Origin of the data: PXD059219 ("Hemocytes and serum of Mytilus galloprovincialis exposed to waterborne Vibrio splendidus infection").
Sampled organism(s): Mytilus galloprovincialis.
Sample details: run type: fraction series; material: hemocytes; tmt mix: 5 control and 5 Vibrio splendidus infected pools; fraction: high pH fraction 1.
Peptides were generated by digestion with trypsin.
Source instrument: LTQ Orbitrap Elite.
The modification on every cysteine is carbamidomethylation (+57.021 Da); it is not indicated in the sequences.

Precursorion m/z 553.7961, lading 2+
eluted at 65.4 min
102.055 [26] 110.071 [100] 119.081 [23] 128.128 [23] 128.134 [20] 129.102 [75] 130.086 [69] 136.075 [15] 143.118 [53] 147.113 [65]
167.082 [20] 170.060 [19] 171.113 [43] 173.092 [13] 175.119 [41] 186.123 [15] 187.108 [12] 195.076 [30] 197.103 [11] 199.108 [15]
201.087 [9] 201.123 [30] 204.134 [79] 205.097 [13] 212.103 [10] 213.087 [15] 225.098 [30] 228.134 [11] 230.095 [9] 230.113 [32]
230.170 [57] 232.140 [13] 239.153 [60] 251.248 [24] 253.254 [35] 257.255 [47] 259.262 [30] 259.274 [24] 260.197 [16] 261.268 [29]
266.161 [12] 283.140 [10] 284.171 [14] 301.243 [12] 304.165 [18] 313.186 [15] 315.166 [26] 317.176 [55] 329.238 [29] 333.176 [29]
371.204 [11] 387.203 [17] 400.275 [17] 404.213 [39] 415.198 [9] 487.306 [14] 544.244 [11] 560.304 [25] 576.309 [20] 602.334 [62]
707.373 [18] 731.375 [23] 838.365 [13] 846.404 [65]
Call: VATQFGVAEGK [very high, 99%]
Mods: none | Precursor mass error: +0.8 ppm | Matched intensity: 33% | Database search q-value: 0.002 | Observed mass: 1105.578 Da | Order taken from the database: V1-A2, T3-Q4, G6-V7
Ion assignments:
102.055	imm E
129.102	y1-H2O
130.086	y1-NH3
143.118	a2
147.113	y1
171.113	b2
186.123	y2-H2O
187.108	y2-NH3
204.134	y2
228.134	int GVA
304.165	int FGV
315.166	y3-H2O
333.176	y3
404.213	y4
560.304	y6
707.373	y7